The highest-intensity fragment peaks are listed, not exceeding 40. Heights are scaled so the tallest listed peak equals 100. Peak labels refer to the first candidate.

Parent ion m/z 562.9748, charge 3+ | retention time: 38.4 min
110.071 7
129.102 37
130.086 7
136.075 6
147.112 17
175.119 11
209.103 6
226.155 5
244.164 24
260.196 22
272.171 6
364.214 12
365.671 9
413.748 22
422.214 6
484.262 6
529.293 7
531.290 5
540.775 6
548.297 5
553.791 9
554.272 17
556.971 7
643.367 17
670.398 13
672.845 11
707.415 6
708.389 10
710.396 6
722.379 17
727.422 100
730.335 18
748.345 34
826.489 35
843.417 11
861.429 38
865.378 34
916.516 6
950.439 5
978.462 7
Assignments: y7 727.422 | b9 861.429 | y1-H2O 129.102 | y8 826.489 | b8 748.345 | y2 244.164 | y8++ 413.748 | b8-H2O 730.335 | y1 147.112 | b15++ 722.379 | y13++ 643.367 | y6 670.398 | y7++ 364.214 | b14++ 672.845 | b9-H2O 843.417 | b8-H2O++ 365.671 | precursor-H2O+++ 556.971 | y16+++ 529.293 | y1-NH3 130.086 | y7-NH3 710.396 | b9-H2O++ 422.214 | y14++ 707.415 | y2-H2O 226.155
Best candidate: TGDKGTTSLVGGNRVPK (very high)
Modifications: none
Precursor error: -2.1 ppm
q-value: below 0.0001
Observed mass: 1685.903 Da

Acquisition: The proteins underwent trypsin digestion. Data were collected with HCD fragmentation on Orbitrap Exploris 480.